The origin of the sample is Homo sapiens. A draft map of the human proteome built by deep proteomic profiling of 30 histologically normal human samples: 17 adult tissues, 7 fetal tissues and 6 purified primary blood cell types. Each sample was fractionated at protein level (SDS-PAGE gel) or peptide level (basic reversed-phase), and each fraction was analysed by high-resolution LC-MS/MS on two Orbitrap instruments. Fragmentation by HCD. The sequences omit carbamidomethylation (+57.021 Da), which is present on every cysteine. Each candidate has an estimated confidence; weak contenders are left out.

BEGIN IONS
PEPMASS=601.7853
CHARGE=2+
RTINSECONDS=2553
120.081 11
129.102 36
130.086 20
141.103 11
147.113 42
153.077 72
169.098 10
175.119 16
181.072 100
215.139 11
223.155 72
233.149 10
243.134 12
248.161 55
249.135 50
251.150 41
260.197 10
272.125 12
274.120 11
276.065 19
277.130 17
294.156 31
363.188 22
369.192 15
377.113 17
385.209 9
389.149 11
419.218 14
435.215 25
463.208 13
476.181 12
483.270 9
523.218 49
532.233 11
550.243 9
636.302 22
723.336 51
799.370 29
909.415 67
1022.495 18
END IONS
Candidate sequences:
1) (+43.01)-HIWSLCDTK	very strong
PTMs: carbamylation on the N-terminus | Formula: C52H79N15O16S | Mass error: +0.9 ppm | Bond coverage: 8 of 8 | Source protein: Epidermal growth factor receptor substrate 15 (EPS15, P42566) | Position in protein: 264-272 | Taxon: Homo sapiens | Neutral mass: 1201.556 Da | Order not fixed by the main ion series: none
Peaks accounted for:
y1-H2O	129.102
y1-NH3	130.086
y1	147.113
a1	153.077
b1	181.072
y2	248.161
internal WS	274.120
internal CD	276.065
b2	294.156
y3	363.188
internal CDT	377.113
internal LCD	389.149
internal SLCD	476.181
y4	523.218
y5	636.302
y6	723.336
y7	909.415
y8	1022.495